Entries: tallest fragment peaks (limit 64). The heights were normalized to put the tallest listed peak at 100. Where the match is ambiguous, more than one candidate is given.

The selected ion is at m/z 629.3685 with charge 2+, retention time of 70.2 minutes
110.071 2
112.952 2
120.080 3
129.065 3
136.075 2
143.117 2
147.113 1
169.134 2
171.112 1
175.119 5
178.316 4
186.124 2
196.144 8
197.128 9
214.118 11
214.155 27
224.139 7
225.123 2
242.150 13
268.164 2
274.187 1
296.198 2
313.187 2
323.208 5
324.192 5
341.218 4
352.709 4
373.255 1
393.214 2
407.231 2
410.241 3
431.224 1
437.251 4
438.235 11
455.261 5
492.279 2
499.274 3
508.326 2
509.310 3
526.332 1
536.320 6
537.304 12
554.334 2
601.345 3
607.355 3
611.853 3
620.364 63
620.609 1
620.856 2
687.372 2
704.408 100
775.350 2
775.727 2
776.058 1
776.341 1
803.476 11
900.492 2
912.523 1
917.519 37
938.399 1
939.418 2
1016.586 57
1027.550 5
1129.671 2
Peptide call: QIVNVPSFVVR - very high, 99%
Cleavages seen: 9 of 10; Neutral mass: 1256.722 Da
Peak identities:
y6: 704.408
p-H2O 2+: 620.364
y9: 1016.586
y8: 917.519
a2: 214.155
b2: 242.150
b5-NH3: 537.304
internal-VN: 214.118
y7: 803.476
b4-NH3: 438.235
internal-VP: 197.128
b2-H2O: 224.139
b5-H2O: 536.320
b3-NH3: 324.192
b4: 455.261
b3-H2O: 323.208
y1: 175.119
b3: 341.218
b4-H2O: 437.251
y6 2+: 352.709
internal-VNVP: 410.241
y5: 607.355
imm. F: 120.080
p-NH3 2+: 620.856
internal-VN-CO: 186.124
b5: 554.334
y10: 1129.671
internal-VNV: 313.187
y8-NH3: 900.492
internal-VP-CO: 169.134
b2-NH3: 225.123
y3: 373.255
a5: 526.332
y2: 274.187

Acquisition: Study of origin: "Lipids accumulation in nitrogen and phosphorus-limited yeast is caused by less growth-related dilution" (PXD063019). Species listed for the study: Yarrowia lipolytica and Rhodotorula toruloides. The sample: strain: IFO0880; material: cells; method: label-free data-dependent acquisition, Orbitrap Fusion Lumos. Protease for the digest: trypsin. Fragmentation was carried out by HCD.